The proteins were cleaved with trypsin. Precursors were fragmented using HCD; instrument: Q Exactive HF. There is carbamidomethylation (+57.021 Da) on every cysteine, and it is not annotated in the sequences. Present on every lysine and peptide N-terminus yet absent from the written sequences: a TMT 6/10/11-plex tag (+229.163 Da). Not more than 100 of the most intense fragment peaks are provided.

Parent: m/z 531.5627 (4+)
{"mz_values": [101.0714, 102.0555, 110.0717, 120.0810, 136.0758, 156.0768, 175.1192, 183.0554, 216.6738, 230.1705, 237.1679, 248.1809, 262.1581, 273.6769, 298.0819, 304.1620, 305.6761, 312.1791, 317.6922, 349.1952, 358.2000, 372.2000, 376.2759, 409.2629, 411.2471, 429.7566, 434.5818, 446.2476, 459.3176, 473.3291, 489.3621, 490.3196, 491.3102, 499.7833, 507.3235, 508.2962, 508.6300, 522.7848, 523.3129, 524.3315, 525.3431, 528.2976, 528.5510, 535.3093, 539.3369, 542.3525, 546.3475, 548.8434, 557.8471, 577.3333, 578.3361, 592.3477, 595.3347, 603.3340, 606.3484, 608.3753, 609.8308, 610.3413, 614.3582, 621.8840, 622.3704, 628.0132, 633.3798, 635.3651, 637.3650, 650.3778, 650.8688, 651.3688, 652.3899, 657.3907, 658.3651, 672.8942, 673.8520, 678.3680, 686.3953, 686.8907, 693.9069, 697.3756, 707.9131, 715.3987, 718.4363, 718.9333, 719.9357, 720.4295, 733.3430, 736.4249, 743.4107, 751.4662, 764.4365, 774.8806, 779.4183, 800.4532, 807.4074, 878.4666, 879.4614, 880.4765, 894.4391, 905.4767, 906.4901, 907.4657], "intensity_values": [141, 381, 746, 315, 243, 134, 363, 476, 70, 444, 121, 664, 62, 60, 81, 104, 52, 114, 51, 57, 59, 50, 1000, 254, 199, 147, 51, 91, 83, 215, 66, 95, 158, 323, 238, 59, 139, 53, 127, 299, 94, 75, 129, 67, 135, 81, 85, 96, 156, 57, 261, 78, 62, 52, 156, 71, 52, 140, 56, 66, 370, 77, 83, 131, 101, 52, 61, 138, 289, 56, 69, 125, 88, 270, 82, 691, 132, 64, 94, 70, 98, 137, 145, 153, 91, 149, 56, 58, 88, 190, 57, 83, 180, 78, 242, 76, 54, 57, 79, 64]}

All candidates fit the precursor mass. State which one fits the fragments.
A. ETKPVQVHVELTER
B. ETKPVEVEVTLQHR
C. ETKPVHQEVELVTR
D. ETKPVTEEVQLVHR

The answer is D. Series b and y, matched ions: 5 for A, 5 for B, 4 for C and 13 for D.

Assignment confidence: very strong, 99%
Fragment ions:
110.0717 → Imm-H
686.8907 → b8²⁺
230.1705 → cleaved tag
102.0555 → Imm-E
622.3704 → b7²⁺
175.1192 → y1
524.3315 → y4
652.3899 → y5
409.2629 → b3²⁺
507.3235 → b5²⁺
411.2471 → y3
557.8471 → b6²⁺
736.4249 → b9²⁺
101.0714 → Imm-Q
635.3651 → y5-NH3
312.1791 → y2
548.8434 → b6-H2O²⁺
800.4532 → b10²⁺
650.3778 → b13³⁺